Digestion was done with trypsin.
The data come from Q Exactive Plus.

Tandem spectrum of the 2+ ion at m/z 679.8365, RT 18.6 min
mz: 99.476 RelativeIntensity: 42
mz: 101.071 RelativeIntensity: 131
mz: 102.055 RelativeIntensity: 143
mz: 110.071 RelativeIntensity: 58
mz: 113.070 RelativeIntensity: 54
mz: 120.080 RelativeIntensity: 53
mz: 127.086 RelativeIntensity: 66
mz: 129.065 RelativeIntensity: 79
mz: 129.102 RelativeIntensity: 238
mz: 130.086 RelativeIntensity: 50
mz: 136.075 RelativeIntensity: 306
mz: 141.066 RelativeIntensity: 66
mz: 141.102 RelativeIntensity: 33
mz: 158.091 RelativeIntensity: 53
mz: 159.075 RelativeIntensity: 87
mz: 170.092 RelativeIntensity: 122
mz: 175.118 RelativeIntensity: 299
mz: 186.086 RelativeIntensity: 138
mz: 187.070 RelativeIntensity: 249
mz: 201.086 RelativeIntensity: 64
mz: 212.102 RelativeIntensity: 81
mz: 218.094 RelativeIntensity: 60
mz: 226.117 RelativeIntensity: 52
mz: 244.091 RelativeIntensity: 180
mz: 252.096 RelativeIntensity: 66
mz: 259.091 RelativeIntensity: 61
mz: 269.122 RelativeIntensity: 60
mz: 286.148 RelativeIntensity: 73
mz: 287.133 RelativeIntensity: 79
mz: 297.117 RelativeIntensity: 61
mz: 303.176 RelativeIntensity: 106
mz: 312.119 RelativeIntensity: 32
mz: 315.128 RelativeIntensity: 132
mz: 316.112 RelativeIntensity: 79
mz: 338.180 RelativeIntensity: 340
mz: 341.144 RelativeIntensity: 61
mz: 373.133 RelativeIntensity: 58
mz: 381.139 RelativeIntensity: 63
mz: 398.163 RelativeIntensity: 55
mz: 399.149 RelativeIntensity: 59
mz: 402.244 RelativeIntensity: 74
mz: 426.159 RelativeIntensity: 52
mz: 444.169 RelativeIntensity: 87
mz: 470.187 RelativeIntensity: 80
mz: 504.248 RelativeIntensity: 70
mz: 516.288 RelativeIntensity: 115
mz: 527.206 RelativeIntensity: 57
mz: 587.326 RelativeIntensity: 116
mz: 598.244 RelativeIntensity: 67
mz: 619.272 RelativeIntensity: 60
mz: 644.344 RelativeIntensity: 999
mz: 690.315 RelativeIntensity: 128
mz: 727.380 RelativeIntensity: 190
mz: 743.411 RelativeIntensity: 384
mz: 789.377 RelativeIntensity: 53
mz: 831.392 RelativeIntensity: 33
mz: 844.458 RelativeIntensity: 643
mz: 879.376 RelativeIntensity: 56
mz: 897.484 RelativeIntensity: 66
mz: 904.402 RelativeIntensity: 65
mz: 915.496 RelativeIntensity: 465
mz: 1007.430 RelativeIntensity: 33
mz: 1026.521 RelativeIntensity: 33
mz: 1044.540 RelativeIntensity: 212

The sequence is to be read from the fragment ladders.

The precursor at m/z 679.8365, charge 2+, has a neutral mass of 1357.658 Da.

y series from the C-terminal end, starting value H2O + H+ (19.018):
y1 175.118: +156.100 = R
y2 303.176: +128.058 = Q
y3 402.244: +99.068 = V
y4 516.288: +114.044 = N
y5 587.326: +71.038 = A
y6 644.344: +57.018 = G
y7 743.411: +99.067 = V
y8 844.458: +101.047 = T
y9 915.496: +71.038 = A
y10 1044.540: +129.044 = E
From the last y ion to the whole peptide (MH+): 314.13 = maybe Q + W; order not shown

Here is the b series, read from the N-terminus and starting from a proton (1.007):
b 129.065: +128.058 = maybe Q, or A + G; order not shown
b 186.086: +57.021 = G
b 315.128: +129.042 = E
b 444.169: +129.041 = E

Together the steps give [128.058]GEEATVGANVQR, with each open stretch written as its mass.

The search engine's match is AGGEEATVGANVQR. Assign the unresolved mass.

Gap 128.058 -> AG (128.059)
Total: 1357.659 Da calculated, 1357.658 Da from the precursor.

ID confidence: 99%
What each peak is: [(101.07, "a2"), (102.06, "E immonium"), (129.07, "b2"), (158.09, "a3"), (159.08, "GE-CO internal"), (175.12, "y1"), (186.09, "b3"), (187.07, "GE internal"), (201.09, "EA internal"), (244.09, "GGE internal"), (259.09, "EE internal"), (286.15, "y2-NH3"), (287.13, "a4"), (297.12, "b4-H2O"), (303.18, "y2"), (315.13, "b4"), (316.11, "GEE internal"), (373.13, "GGEE internal"), (402.24, "y3"), (426.16, "b5-H2O"), (444.17, "b5"), (516.29, "y4"), (587.33, "y5"), (598.24, "b7-H2O"), (644.34, "y6"), (743.41, "y7"), (844.46, "y8"), (897.48, "y9-H2O"), (915.50, "y9"), (1026.52, "y10-H2O"), (1044.54, "y10")]